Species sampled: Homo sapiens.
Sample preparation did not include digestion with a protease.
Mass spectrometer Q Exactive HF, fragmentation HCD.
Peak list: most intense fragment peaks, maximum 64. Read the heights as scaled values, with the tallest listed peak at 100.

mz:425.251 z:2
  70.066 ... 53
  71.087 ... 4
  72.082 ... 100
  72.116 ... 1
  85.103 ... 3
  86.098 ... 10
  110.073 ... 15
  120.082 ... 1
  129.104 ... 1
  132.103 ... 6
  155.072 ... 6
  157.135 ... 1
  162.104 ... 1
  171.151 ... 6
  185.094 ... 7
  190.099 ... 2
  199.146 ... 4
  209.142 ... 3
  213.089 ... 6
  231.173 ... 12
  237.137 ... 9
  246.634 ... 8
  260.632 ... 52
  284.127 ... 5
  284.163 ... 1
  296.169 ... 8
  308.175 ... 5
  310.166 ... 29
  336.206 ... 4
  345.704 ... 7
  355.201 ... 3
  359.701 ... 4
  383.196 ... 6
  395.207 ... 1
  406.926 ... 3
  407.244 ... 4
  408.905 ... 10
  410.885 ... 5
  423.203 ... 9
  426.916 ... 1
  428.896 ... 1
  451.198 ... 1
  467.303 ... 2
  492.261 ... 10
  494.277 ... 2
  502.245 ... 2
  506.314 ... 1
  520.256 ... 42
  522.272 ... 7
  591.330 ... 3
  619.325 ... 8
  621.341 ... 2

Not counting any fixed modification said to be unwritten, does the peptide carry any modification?
None to report.

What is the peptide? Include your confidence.
PDAVHVVL - 98%

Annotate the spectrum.
imm. P at 70.066, imm. V at 72.082, imm. L/I at 86.098, imm. H at 110.073, y1+ at 132.103, int(VV-CO) at 171.151, a2+ at 185.094, int(VV) at 199.146, int(VH-CO) at 209.142, b2+ at 213.089, y2+ at 231.173, int(VH) at 237.137, b5++ at 260.632, b3+ at 284.127, int(AVH) at 308.175, b6++ at 310.166, int(VHV) at 336.206, a4+ at 355.201, b7++ at 359.701, b4+ at 383.196, int(AVHV) at 407.244, int(DAVH) at 423.203, y4+ at 467.303, a5+ at 492.261, b5-H2O+ at 502.245, b5+ at 520.256, a6+ at 591.330, b6+ at 619.325

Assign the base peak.
The m/z 72.082 peak is imm. V, meaning the immonium ion of valine.

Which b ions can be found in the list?
b2, b3, b4, b5, b6 and b7.